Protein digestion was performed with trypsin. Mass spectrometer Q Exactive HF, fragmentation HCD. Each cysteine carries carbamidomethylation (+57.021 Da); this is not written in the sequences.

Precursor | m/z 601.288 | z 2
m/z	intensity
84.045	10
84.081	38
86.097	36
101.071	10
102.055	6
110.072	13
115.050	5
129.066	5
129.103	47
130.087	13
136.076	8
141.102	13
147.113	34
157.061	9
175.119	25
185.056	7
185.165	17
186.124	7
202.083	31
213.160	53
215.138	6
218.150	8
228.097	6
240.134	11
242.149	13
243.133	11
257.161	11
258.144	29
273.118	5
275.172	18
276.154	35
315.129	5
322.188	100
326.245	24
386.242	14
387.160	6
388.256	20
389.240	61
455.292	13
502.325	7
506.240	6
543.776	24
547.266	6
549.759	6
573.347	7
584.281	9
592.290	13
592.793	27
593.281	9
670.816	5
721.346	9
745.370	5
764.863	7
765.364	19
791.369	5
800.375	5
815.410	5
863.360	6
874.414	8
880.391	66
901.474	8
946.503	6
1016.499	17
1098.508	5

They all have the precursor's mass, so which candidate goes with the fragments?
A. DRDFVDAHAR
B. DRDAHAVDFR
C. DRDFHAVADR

B, DRDAHAVDFR. Matches among the b and y ions: 4 for A, 7 for B and 4 for C.

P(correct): 0.98
Matched peaks: 175.119 y1; 322.188 y2; 815.410 y7; 543.776 y9++; 387.160 b3; 765.364 b7; 880.391 b8; 863.360 b8-NH3; 592.290 prec-H2O++; 110.072 imm H